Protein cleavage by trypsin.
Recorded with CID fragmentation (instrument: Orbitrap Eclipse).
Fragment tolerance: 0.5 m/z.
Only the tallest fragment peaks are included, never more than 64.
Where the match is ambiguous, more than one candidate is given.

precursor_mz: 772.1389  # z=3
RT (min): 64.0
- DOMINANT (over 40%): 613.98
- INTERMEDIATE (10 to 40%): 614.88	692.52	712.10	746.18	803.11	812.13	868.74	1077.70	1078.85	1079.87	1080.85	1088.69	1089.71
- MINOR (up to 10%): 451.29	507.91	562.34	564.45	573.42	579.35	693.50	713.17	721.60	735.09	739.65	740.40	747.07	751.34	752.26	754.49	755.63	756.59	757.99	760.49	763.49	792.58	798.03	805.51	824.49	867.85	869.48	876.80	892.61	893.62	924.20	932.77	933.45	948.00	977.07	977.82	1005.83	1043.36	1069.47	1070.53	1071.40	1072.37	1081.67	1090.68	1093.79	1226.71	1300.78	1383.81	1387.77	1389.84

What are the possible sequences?
[TMTpro]-K[TMTpro]NYPDPVSIIQK[TMTpro]
P(correct): 99%

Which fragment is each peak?
b5 2+: 613.98
y7: 1088.69
b10 2+: 868.74
y7 isotope: 1089.71
b9-H2O 2+: 803.11
b7 2+: 712.10
y3: 692.52
b9 2+: 812.13
y2: 579.35
y1: 451.29
y5: 892.61
y4: 805.51
y2-NH3: 562.34
y3 isotope: 693.50
b5: 1226.71
y9: 1300.78

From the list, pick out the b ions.
b5, b7, b9 and b10.

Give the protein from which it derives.
Isoleucine--tRNA ligase, cytoplasmic (IARS1, P41252), residues 606 to 617.

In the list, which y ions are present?
y1, y2, y3, y4, y5, y7 and y9.